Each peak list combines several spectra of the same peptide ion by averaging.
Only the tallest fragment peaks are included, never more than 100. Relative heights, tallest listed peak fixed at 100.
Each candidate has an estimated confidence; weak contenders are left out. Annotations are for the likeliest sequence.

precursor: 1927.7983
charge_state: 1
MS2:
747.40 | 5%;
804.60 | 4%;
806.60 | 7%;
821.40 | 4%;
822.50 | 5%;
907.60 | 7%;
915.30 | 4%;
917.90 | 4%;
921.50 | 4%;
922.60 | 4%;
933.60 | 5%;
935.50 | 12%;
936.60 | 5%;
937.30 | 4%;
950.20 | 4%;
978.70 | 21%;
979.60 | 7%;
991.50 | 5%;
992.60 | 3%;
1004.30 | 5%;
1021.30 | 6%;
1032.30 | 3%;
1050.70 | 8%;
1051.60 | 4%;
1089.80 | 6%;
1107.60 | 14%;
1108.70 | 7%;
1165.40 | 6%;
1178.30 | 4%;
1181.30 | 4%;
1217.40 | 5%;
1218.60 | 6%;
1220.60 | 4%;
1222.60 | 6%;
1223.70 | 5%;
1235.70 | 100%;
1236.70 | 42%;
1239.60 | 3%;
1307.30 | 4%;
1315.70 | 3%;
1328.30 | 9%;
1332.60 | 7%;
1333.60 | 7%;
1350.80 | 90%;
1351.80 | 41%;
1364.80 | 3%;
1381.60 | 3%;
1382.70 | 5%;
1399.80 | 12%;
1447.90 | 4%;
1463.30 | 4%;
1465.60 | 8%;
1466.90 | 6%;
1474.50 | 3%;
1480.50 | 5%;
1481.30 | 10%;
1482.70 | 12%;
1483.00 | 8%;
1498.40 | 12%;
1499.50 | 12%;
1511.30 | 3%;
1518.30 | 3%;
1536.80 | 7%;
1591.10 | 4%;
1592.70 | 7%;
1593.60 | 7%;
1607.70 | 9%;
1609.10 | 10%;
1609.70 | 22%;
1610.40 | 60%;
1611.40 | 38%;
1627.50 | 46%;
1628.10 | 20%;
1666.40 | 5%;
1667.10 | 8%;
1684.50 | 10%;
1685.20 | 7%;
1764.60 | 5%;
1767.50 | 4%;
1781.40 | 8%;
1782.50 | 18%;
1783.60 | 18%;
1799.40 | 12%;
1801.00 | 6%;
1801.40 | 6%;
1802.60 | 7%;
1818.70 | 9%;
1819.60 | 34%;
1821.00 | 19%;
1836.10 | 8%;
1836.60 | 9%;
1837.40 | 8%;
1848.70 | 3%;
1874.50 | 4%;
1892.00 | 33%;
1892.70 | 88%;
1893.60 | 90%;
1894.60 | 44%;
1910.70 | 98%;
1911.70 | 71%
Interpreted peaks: y9 at 978.70 | y9 iso1 at 979.60 | y10 at 1107.60 | y10 iso1 at 1108.70 | y11 at 1235.70 | y11 iso1 at 1236.70 | y12 at 1350.80 | y12 iso1 at 1351.80 | b12 at 1399.80 | y13 at 1465.60 | y15 at 1607.70 | b14-H2O at 1609.70 | b14 at 1627.50 | b15 at 1684.50
Top hit: C[Carbamidomethyl]C[Carbamidomethyl]AADDKEAC[Carbamidomethyl]FAVEGPK, 99%
Mods: carbamidomethylation on C1, carbamidomethylation on C2 and carbamidomethylation on C10
Share of listed intensity explained: 29%
Cleavages seen: 9 of 16
Protein: Albumin (ALB, P02769)
Protein positions: 581-597
Organism: Bos taurus
Order taken from the database: A9-A12, V13-E14, P16-K17

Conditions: The sample originates from Bos taurus. Fragmentation was done with CID. Fragment m/z values are accurate only to about 0.5.